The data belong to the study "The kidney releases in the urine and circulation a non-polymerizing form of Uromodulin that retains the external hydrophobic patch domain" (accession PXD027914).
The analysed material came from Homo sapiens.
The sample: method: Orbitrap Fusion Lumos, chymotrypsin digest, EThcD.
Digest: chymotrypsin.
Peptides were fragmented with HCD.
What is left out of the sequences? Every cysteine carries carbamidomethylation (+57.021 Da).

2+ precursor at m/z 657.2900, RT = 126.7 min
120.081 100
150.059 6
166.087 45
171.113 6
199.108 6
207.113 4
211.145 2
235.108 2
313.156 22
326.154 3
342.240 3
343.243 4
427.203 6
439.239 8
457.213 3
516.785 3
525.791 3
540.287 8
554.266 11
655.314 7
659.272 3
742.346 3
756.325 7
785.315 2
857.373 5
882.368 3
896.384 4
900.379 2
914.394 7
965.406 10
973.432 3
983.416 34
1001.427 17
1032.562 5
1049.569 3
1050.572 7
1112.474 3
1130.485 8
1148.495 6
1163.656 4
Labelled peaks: 166.087 = y1 | 313.156 = y2 | 457.213 = y4 | 659.272 = y6 | 199.108 = b2 | 427.203 = b4 | 540.287 = b5 | 655.314 = b6 | 742.346 = b7 | 857.373 = b8 | 914.394 = b9 | 1001.427 = b10 | 1148.495 = b11 | 896.384 = b9-H2O | 983.416 = b10-H2O | 1130.485 = b11-H2O | 171.113 = a2 | 973.432 = a10 | 207.113 = internal SF-CO | 235.108 = internal SF | 326.154 = internal PPM | 439.239 = internal PPML | 554.266 = internal PPMLD | 120.081 = immonium F
Peptide candidates:
* TPPMLDSDGSFF - 0.98
Monoisotopic mass: 1312.5646 Da
Cleavages seen: 9 of 11
Order taken from the database: T1-P2, P3-M4